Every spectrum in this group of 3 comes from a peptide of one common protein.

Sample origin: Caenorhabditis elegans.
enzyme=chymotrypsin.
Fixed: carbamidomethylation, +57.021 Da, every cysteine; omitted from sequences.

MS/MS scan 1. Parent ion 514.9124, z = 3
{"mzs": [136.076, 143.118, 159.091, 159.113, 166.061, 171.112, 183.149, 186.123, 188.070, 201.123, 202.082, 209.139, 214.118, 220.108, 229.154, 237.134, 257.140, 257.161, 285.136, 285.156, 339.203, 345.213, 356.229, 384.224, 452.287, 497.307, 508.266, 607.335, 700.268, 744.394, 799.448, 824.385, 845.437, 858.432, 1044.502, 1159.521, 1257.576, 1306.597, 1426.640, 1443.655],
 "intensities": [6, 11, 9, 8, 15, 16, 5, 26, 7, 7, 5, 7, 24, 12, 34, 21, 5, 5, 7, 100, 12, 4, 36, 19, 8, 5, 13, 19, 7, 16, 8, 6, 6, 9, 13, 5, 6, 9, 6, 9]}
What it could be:
1. VHFDGENHVRFW | 99%
Explained peaks:
159.09: imm W
209.14: a2
237.13: b2
508.27: y3
607.34: y4
744.39: y5
858.43: y6
1044.50: y8
1159.52: y9
1306.60: y10
1426.64: y11-NH3
1443.66: y11

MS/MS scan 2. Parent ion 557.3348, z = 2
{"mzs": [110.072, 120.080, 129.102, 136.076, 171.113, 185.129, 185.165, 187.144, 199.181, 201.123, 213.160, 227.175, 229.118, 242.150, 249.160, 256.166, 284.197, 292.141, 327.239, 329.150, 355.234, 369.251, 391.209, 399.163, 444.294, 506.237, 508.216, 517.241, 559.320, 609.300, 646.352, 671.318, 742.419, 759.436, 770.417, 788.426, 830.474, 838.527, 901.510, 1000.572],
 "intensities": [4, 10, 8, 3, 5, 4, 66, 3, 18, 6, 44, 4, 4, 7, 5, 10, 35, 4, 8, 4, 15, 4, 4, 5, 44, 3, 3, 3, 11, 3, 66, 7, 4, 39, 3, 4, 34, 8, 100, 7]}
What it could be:
1. LVAAISDGRVL | 99%
Explained peaks:
171.11: int(VA)
185.13: int(AI)
185.17: a2
201.12: int(IS)
213.16: b2
242.15: int(VAA)
256.17: int(AAI)
284.20: b3
327.24: a4
355.23: b4
444.29: y4
559.32: y5
646.35: y6
759.44: y7
830.47: y8
901.51: y9
1000.57: y10

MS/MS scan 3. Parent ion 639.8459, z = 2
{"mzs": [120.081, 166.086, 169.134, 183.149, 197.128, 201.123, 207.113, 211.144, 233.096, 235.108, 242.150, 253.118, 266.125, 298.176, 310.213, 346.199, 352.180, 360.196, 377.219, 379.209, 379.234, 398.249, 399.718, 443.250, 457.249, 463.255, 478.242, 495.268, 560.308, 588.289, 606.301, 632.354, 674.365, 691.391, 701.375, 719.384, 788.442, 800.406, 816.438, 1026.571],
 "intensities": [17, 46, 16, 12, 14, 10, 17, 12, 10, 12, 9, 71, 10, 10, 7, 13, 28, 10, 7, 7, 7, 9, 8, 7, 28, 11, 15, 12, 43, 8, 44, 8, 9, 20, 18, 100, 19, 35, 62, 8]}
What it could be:
1. SGPVHQLPPISF | 99%
Explained peaks:
120.08: imm F
166.09: y1
169.13: int(PV-CO)
183.15: int(LP-CO)
197.13: int(PV)
201.12: int(IS)
211.14: int(LP)
235.11: y2-H2O
242.15: int(QL)
253.12: y2
266.13: int(HQ)
298.18: int(PIS)
360.20: b7++
379.21: int(HQL)
399.72: b8-H2O++
457.25: b9++
463.26: y4
478.24: b5
560.31: y5
588.29: b6-H2O
606.30: b6
691.39: a7
701.38: b7-H2O
719.38: b7
788.44: a8
816.44: b8
1026.57: b10

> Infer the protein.
WD_REPEATS_REGION domain-containing protein (CELE_F49D11.10, A7DT40).

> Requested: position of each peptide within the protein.
LVAAISDGRVL (223-233), VHFDGENHVRFW (419-430), SGPVHQLPPISF (698-709).

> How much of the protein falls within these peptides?
35 of 727 amino acid residues (5%).